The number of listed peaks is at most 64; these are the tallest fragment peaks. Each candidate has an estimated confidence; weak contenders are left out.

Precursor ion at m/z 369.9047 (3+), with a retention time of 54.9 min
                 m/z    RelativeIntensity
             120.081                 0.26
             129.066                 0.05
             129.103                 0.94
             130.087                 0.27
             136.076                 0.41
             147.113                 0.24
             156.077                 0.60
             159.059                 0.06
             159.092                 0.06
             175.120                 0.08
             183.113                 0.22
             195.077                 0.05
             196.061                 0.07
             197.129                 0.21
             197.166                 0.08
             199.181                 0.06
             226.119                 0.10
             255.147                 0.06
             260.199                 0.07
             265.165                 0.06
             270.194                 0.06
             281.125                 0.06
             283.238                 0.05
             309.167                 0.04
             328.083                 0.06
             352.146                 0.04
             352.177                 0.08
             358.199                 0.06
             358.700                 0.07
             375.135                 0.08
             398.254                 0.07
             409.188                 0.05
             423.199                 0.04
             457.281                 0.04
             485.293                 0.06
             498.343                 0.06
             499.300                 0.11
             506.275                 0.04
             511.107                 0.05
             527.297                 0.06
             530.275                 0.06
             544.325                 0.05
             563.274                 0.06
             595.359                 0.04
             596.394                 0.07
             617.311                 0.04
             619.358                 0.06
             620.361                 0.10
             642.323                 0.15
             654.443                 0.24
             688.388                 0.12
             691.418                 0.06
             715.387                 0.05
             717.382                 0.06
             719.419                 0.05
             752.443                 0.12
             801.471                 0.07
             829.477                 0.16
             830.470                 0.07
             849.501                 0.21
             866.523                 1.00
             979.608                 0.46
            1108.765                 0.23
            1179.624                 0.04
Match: KLPDRILPR [very high, 99%]
Chemical formula: C50H90N16O12 | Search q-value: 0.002 | Precursor neutral mass: 1106.692 Da | Residues whose order the peaks leave open: P3-D4, I6-P8
Assignments: y1 175.120; y2-17 255.147; y4 498.343; int(PDRIL) 595.359; y5 654.443; y6-17 752.443; y7-17 849.501; y7 866.523; y8 979.608

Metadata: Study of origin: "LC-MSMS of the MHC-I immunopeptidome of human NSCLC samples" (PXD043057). The analysed material came from Homo sapiens. The sample: material: lung tumor tissue; clinical group: non-small cell lung carcinoma; extract: MHC class I immunoprecipitation (W6/32), eluted peptides. A protease was not used on the sample before the peptides were measured. These spectra were measured on orbitrap.